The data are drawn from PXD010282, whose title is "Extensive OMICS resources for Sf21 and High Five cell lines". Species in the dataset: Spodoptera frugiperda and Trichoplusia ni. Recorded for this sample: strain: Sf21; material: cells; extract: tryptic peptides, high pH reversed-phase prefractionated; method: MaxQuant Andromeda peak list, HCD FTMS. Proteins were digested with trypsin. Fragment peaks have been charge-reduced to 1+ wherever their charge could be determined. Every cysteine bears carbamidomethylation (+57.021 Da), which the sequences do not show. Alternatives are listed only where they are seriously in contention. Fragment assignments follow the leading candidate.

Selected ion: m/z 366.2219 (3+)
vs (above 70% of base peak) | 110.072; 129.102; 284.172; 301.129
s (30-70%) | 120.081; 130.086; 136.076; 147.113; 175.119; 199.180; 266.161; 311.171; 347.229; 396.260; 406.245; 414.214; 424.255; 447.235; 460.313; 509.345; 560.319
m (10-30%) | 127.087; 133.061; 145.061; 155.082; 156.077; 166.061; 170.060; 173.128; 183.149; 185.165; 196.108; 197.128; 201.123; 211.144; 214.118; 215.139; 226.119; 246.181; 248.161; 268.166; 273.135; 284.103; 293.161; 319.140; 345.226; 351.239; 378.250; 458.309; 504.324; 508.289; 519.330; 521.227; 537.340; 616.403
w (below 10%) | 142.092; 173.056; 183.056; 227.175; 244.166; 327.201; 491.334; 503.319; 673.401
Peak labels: 110.072 = imm(H), 127.087 = int GP-CO, 129.102 = a1, 130.086 = y1-NH3, 136.076 = imm(Y), 147.113 = y1, 155.082 = int GP, 183.149 = int PL-CO, 196.108 = b2-H2O, 199.180 = int LI-CO, 211.144 = int PL, 214.118 = b2, 227.175 = int LI, 266.161 = y2-H2O, 268.166 = int GPL, 273.135 = int YH-CO, 284.172 = y2, 293.161 = b3-H2O, 301.129 = int YH, 311.171 = b3, 396.260 = a4, 406.245 = b4-H2O, 414.214 = int IYH, 424.255 = b4, 447.235 = y3, 503.319 = int LIIY, 509.345 = a5, 519.330 = b5-H2O, 537.340 = b5, 560.319 = y4, 673.401 = y5
Candidates:
1. (+27.99)-KGPLIIYHK (85%)
PTMs: formylation on the N-terminus; Elemental formula: C53H85N13O12; Monoisotopic mass: 1095.6441 Da; Precursor mass error: -0.2 ppm; Cleavages seen: 7 of 8; Neutral mass: 1095.644 Da